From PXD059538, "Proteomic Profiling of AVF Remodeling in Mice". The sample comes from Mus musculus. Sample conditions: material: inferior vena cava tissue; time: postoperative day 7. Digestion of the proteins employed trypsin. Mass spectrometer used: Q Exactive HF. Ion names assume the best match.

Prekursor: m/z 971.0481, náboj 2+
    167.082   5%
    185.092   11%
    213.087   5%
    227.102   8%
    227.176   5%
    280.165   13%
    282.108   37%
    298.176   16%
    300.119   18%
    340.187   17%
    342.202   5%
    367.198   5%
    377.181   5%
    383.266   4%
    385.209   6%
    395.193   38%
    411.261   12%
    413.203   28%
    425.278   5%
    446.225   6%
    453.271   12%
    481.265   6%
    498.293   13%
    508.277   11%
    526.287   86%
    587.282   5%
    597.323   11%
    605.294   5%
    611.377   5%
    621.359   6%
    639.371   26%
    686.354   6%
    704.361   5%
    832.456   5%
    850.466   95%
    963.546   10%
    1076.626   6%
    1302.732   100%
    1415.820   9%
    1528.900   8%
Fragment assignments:
597.323: y5
850.466: y8
963.546: y9
1076.626: y10
1302.732: y12
1415.820: y13
1528.900: y14
213.087: b2
300.119: b3
413.203: b4
526.287: b5
639.371: b6
832.456: y8-H2O
282.108: b3-H2O
395.193: b4-H2O
508.277: b5-H2O
621.359: b6-H2O
185.092: a2
385.209: a4
498.293: a5
611.377: a6
227.102: internal PE
227.176: internal IL
280.165: internal PSI-H2O
298.176: internal PSI
340.187: internal IPE
411.261: internal PSIL
453.271: internal LIPE
605.294: internal PGVSYT
Ranking: {"DPSILIPELIPGVSYTVK": "99%"}
Calculated monoisotopic mass: 1940.0870 Da; Explained intensity: 92%; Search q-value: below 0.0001; From protein: Receptor-type tyrosine-protein phosphatase eta (Ptprj, Q64455); Location: 580-597; Taxon: Mus musculus; Measured neutral mass: 1940.082 Da; Order taken from the database: D1-P2, P7-E8, P11-V13, S14-K18